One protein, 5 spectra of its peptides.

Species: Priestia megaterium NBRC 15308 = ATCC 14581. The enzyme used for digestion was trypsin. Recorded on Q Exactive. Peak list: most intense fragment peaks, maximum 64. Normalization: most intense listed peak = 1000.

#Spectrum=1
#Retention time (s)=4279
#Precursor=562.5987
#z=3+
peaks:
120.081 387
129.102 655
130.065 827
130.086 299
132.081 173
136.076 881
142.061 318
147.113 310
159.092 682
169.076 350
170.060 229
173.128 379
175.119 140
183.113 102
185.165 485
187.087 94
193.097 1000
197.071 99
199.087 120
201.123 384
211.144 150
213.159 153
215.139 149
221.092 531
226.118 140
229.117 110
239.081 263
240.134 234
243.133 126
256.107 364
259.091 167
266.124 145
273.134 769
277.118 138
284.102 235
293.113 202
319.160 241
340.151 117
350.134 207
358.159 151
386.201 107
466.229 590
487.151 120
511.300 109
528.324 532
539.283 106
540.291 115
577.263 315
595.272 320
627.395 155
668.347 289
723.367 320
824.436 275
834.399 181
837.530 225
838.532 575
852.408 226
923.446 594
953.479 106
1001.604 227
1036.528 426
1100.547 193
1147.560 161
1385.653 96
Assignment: NWGYELAEKEFGDK [confident]
Fragment ions: y1 +K 147.11, y3 +GD 319.16, y4 +F 466.23, y5 +E 595.27, y6 +K 723.37, y7 +E 852.41, y8 +A 923.45, y9 +L 1036.53, y12 +GYE 1385.65, y1-18 129.10, y1-17 130.09, y5-18 577.26, y7-18 834.40, y10-18 1147.56, b2-17 284.10, a2 273.13, int(GYE) 350.13, immonium F 120.08, immonium Y 136.08, immonium W 159.09
Probably mixed in: ISLSSVFEGVGAHQAGK (3+), giving b2 201.12, y5 540.29, y7 668.35, y9 824.44, y10 953.48, y11 1100.55

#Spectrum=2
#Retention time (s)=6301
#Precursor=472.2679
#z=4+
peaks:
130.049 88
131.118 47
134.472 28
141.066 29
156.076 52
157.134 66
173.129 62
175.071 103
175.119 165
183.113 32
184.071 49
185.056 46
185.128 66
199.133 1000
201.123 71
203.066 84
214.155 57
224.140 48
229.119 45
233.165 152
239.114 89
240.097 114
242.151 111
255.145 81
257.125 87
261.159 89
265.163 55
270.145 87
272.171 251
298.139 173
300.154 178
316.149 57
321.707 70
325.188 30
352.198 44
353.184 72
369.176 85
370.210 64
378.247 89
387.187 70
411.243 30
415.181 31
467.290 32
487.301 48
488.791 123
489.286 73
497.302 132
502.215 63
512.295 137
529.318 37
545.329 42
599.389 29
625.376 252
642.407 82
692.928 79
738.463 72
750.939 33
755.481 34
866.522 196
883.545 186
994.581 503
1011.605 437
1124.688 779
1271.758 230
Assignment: DSIADIFLQQILTRPR [confident]
Fragment ions: y1 +R 175.12, y2 +P 272.17, y4 +TR 529.32, y4^2 265.16, y5 +L 642.41, y5^2 321.71, y6 +I 755.48, y6^2 378.25, y7 +Q 883.55, y8 +Q 1011.61, y9 +L 1124.69, y10 +F 1271.76, y11^2 +I 692.93, b2 +DS 203.07, b3 +I 316.15, b4 +A 387.19, b5 +D 502.22, y2-17 255.15, y3-17 411.24, y4-17 512.30, y5-17 625.38, y6-17 738.46, y7-17 866.52, y8-17 994.58, y8-18^2 497.30, b2-18 185.06, b3-18 298.14, b4-18 369.18, a2 175.07, int(IA-28) 157.13, int(SI-28) 173.13, int(SI-18) 183.11, int(IA) 185.13, int(SI) 201.12, int(LQ-28) 214.16, int(DI) 229.12, int(IF-28) 233.17, int(LQ) 242.15, int(QQ) 257.13, int(IF) 261.16, int(IAD) 300.15, int(LQQ) 370.21

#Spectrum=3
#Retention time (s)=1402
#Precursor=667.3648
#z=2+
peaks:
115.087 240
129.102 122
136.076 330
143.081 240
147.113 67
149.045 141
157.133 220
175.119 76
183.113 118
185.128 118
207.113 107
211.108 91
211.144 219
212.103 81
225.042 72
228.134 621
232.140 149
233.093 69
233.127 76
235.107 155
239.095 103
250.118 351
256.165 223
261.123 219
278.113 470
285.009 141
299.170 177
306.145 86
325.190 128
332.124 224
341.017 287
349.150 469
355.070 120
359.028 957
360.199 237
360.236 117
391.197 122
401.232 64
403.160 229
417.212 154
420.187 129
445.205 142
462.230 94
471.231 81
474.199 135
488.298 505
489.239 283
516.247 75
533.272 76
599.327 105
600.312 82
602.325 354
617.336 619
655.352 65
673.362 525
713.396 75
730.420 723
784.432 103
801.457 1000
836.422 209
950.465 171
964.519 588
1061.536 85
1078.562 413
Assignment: AAINYAIEQGRK [confident]
Fragment ions: y1 +K 147.11, y3 +GR 360.24, y4 +Q 488.30, y5 +E 617.34, y6 +I 730.42, y7 +A 801.46, y7^2 401.23, y8 +Y 964.52, y9 +N 1078.56, b2 +AA 143.08, b3 +I 256.17, b5 +NY 533.27, y1-18 129.10, y5-18 599.33, y5-17 600.31, y6-17 713.40, y7-17 784.43, y9-17 1061.54, b5-17 516.25, a2 115.09, int(AIN) 299.17, int(NYA) 349.15, int(INY) 391.20, int(EQGR) 471.23, immonium Y 136.08

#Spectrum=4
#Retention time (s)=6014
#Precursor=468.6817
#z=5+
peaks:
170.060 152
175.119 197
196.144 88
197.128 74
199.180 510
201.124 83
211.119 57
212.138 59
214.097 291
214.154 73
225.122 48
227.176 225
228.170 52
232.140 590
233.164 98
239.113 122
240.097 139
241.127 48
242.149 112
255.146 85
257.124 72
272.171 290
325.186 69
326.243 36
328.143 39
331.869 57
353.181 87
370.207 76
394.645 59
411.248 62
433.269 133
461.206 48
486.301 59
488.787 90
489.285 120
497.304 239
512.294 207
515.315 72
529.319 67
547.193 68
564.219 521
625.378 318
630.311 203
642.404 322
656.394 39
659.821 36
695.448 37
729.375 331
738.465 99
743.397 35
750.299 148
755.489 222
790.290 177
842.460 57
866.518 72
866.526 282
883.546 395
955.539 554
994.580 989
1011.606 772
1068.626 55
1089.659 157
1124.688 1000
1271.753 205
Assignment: IIVKDSIADIFLQQILTRPR [confident]
Fragment ions: y1 +R 175.12, y2 +P 272.17, y4 +TR 529.32, y5 +L 642.40, y6 +I 755.49, y7 +Q 883.55, y8 +Q 1011.61, y9 +L 1124.69, y10 +F 1271.75, b2 +II 227.18, b3 +V 326.24, b6 +KDS 656.39, b9 +IAD 955.54, b10 +I 1068.63, y2-17 255.15, y3-17 411.25, y4-17 512.29, y5-17 625.38, y6-17 738.47, y7-17 866.52, y7-18^2 433.27, y8-17 994.58, y8-18^2 497.30, a2 199.18, int(SI) 201.12, int(LQ-28) 214.15, int(VK) 228.17, int(LQ) 242.15, int(QQ) 257.12, int(LQQ) 370.21

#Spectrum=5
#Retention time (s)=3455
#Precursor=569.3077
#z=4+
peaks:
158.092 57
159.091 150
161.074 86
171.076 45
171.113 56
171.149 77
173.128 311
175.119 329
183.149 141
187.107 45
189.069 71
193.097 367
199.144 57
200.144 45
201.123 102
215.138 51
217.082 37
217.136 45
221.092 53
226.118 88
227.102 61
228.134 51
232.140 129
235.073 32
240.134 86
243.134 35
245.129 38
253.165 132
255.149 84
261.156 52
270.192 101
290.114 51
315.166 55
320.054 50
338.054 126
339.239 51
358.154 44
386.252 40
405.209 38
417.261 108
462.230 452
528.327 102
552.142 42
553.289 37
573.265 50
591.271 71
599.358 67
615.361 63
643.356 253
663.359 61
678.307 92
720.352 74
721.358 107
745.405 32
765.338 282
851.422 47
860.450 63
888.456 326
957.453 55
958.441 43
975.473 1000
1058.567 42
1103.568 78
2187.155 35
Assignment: IRFPETSGLGIKPISSEGTER [confident]
Fragment ions: y1 +R 175.12, y3 +TE 405.21, y4 +G 462.23, y5 +E 591.27, y6 +S 678.31, y7 +S 765.34, y9 +PI 975.47, y10 +K 1103.57, b2 +IR 270.19, b3 +F 417.26, b5 +PE 643.36, b8 +TSG 888.46, b10 +LG 1058.57, y1-17 158.09, y5-18 573.27, y9-17 958.44, b2-17 253.17, a5 615.36, int(GL) 171.11, int(IS-28) 173.13, int(IS) 201.12, int(SE) 217.08, int(FP-28) 217.14, int(PE) 227.10, int(GLG) 228.13, int(FP) 245.13, int(SGLG) 315.17, int(IKP) 339.24

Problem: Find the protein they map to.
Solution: Isocitrate dehydrogenase [NADP] (icd, A0A0B6AZU0).

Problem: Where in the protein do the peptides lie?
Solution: IRFPETSGLGIKPISSEGTER (179-199), AAINYAIEQGRK (203-214), NWGYELAEKEFGDK (234-247), IIVKDSIADIFLQQILTRPR (279-298), DSIADIFLQQILTRPR (283-298).

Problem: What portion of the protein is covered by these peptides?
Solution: covered=67; length=428 residues; coverage=16%